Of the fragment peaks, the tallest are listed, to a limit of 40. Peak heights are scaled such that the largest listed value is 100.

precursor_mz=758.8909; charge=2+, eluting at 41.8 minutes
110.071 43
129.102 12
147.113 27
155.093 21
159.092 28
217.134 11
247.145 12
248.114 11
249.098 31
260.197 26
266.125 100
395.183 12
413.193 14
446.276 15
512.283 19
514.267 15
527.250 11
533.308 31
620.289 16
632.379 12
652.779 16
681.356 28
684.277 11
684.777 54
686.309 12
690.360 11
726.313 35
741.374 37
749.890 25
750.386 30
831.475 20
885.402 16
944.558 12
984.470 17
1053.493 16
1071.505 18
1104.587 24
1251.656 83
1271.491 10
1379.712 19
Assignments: 147.113 y1 +K, 260.197 y2 +I, 446.276 y3 +W, 533.308 y4 +S, 632.379 y5 +V, 831.475 y7 +AQ, 944.558 y8 +L, 1104.587 y9 +C[Carbamidomethyl], 1251.656 y10 +F, 1379.712 y11 +Q, 690.360 y11++, 266.125 b2 +HQ, 413.193 b3 +F, 686.309 b5 +C[Carbamidomethyl]L, 885.402 b7 +AQ, 984.470 b8 +V, 1071.505 b9 +S, 129.102 y1-H2O, 681.356 y11-H2O++, 248.114 b2-H2O, 249.098 b2-NH3, 395.183 b3-H2O, 1053.493 b9-H2O, 527.250 b9-H2O++, 620.289 b10-H2O++, 749.890 parent-H2O++, 110.071 imm(H), 159.092 imm(W), 750.386 parent-H2O++ isotope
What it could be:
  HQFC[Carbamidomethyl]LAQVSWIK - 0.99
Calculated mass: 1515.7657 Da; Observed mass: 1515.767 Da; Residues the ladder does not order: A6-Q7

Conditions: The sample: run type: standard. The spectra were recorded with HCD fragmentation. Origin: chemical peptide synthesis.